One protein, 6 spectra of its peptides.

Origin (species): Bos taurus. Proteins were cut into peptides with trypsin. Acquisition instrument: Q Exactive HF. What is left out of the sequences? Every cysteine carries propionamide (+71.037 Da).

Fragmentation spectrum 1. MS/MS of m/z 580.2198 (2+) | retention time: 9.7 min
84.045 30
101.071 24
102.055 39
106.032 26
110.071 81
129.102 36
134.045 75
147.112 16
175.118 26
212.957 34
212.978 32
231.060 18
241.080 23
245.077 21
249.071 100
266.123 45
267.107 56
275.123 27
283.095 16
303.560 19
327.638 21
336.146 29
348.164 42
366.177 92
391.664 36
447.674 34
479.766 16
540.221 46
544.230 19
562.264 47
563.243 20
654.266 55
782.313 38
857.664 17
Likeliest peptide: HEVCNQEDD 99%
Identified fragments: 249.071: y2 | 366.177: b3 | 110.071: Imm-H | 134.045: y1 | 267.107: b2 | 654.266: b5 | 540.221: b4 | 348.164: b3-H2O | 102.055: Imm-E | 782.313: b6 | 391.664: b6++ | 447.674: b7-NH3++ | 84.045: Imm-E-H2O | 101.071: Imm-Q | 245.077: int(ED) | 327.638: b5++ | 231.060: y2-H2O

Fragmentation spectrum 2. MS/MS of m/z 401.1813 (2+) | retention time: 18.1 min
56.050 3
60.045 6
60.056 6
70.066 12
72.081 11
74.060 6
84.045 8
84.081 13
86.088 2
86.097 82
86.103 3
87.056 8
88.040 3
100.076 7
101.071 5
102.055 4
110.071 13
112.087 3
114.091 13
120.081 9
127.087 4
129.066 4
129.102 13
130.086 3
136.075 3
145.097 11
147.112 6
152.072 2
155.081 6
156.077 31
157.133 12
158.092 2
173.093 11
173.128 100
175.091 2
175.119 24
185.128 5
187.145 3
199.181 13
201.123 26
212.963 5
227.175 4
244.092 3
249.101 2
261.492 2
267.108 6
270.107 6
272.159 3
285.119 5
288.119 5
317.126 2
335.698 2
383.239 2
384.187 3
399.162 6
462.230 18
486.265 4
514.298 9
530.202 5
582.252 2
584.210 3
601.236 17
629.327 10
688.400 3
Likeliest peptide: SLAMNEH 95%
Identified fragments: 173.128: a2 | 86.097: Imm-L/I | 156.077: y1 | 201.123: b2 | 601.236: y5 | 110.071: Imm-H | 157.133: int(LA-CO) | 87.056: Imm-N | 84.045: Imm-E-H2O | 60.045: a1 | 399.162: y3 | 267.108: y2-H2O | 530.202: y4 | 185.128: int(LA) | 285.119: y2 | 102.055: Imm-E | 584.210: y5-NH3 | 244.092: int(NE) | 272.159: b3 | 317.126: int(AMN)

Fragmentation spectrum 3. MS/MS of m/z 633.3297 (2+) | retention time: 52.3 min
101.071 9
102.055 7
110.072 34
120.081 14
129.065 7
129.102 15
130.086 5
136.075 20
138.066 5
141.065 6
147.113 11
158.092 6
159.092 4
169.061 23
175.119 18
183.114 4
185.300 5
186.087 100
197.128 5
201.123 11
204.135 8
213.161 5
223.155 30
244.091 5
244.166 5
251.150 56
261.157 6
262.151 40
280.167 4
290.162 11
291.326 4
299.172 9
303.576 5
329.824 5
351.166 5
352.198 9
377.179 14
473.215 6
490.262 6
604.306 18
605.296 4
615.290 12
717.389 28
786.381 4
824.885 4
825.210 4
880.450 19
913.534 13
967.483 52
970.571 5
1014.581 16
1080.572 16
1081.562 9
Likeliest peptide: GQISYINLN(+0.98)SR 99%
Identified fragments: 186.087: b2 | 967.483: y8 | 262.151: y2 | 717.389: y6 | 169.061: b2-NH3 | 136.075: Imm-Y | 880.450: y7 | 604.306: y5 | 175.119: y1 | 1080.572: y9 | 377.179: y3 | 201.123: int(IS) | 299.172: b3 | 101.071: Imm-Q | 490.262: y4 | 158.092: a2 | 183.114: int(IS-H2O)

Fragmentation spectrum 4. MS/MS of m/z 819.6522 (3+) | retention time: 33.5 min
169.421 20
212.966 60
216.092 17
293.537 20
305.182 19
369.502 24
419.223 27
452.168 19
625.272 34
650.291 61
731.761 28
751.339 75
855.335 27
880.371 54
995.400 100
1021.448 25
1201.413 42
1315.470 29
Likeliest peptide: VCDHVN(+0.98)DCGDNFDETGCNTGK 90%
Identified fragments: 995.400: y9 | 751.339: y7 | 650.291: y6 | 880.371: y8 | 1201.413: b10 | 625.272: b5 | 1315.470: b11 | 731.761: b12++ | 419.223: y4 | 855.335: b7 | 305.182: y3

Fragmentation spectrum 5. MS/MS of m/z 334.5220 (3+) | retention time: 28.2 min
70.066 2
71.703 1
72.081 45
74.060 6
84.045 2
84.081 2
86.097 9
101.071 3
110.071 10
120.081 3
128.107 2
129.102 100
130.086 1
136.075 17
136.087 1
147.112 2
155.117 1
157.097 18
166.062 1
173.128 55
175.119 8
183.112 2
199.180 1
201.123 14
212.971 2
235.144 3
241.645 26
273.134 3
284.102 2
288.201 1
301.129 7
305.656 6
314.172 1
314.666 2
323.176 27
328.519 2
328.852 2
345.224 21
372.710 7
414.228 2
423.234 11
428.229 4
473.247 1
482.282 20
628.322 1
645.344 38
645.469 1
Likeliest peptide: GVTVYHGLR 99%
Identified fragments: 129.102: a2 | 173.128: int(VT-CO) | 72.081: Imm-V | 645.344: y5 | 323.176: y5++ | 241.645: y4++ | 345.224: y3 | 482.282: y4 | 157.097: b2 | 136.075: Imm-Y | 201.123: int(VT) | 423.234: y7++ | 110.071: Imm-H | 86.097: Imm-L/I | 175.119: y1 | 372.710: y6++ | 301.129: int(YH) | 74.060: Imm-T | 273.134: int(YH-CO) | 183.112: int(VT-H2O) | 328.852: p-H2O+++ 13C | 328.519: p-H2O+++ | 414.228: b8++ | 314.666: y5-NH3++ | 288.201: y2 | 628.322: y5-NH3

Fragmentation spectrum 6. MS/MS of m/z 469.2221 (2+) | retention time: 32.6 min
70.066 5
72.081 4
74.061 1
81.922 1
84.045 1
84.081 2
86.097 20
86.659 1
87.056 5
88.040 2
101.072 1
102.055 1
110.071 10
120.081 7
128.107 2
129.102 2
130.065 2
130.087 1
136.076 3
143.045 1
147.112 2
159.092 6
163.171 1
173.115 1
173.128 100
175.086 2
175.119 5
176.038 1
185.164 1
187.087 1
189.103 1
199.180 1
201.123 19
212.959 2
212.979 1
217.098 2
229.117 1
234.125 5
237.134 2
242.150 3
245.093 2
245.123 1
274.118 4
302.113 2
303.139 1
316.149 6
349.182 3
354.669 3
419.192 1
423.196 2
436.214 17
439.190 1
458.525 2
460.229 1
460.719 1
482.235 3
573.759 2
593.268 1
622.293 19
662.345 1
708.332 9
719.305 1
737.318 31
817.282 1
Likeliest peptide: SIDWSSSR 98%
Identified fragments: 173.128: a2 | 737.318: y6 | 86.097: Imm-L/I | 201.123: b2 | 622.293: y5 | 436.214: y4 | 316.149: b3 | 159.092: Imm-W | 175.119: y1 | 274.118: int(WS) | 349.182: y3 | 302.113: int(DW) | 88.040: Imm-D | 245.123: y2-NH3 | 719.305: y6-H2O | 229.117: int(ID) | 303.139: y5-NH3++

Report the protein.
Low-density lipoprotein receptor-related protein 2 (LRP2, F1N6H1).